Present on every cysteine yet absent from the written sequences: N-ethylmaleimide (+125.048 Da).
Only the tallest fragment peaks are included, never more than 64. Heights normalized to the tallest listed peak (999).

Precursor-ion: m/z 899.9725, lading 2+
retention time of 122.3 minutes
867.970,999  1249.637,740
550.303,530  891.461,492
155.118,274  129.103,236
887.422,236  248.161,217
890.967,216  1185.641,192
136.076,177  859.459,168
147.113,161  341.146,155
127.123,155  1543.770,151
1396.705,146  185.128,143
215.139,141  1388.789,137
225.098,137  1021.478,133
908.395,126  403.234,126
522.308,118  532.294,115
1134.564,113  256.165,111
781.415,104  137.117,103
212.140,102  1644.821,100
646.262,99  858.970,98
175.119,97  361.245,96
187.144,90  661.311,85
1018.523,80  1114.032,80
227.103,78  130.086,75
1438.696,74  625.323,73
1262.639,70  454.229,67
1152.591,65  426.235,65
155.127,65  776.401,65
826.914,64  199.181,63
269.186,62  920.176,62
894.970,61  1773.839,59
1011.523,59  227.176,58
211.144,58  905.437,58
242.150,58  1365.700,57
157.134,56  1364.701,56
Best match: (+26)-KTFFPEEISSM(ox)VLTK
Estimated probability: 90%
Modified residues: an acetaldehyde adduct on the N-terminus and oxidation on M11 | Precursor error: +4.5 ppm | Matched intensity: 71% | Bond coverage: 11 of 14 | Source protein: Heat shock 70 kDa protein cognate 4 (Hsc70-4, P11147)
Fragment annotation:
* 867.970 = p-64(2+)
* 1249.637 = y11
* 550.303 = b4
* 891.461 = p-17(2+)
* 155.118 = b1
* 129.103 = y1-18
* 887.422 = b7-18
* 248.161 = y2
* 890.967 = p-18(2+)
* 1185.641 = y11-64
* 147.113 = y1
* 127.123 = a1
* 1543.770 = y13
* 1396.705 = y12
* 215.139 = LT internal
* 403.234 = b3
* 522.308 = a4
* 532.294 = b4-18
* 1134.564 = y10-18
* 256.165 = b2
* 781.415 = y7
* 1644.821 = y14
* 361.245 = y3
* 187.144 = LT-28 internal
* 661.311 = b11-18(2+)
* 1018.523 = b8
* 227.103 = PE internal
* 130.086 = y1-17
* 1438.696 = b12
* 625.323 = y11(2+)
* 1152.591 = y10
* 776.401 = b6
* 826.914 = b14(2+)
* 905.437 = b7

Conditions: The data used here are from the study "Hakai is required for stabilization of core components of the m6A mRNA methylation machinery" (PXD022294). Sample species: Drosophila melanogaster. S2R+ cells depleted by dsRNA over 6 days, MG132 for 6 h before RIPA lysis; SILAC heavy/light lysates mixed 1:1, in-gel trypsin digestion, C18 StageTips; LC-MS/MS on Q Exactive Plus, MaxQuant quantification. Sample details: strain: S2R+; material: cells; silac mix: Hakai knockdown (heavy) vs lacZ control knockdown (light), forward. enzyme=trypsin. Fragment spectra were generated by HCD and measured on Q Exactive Plus.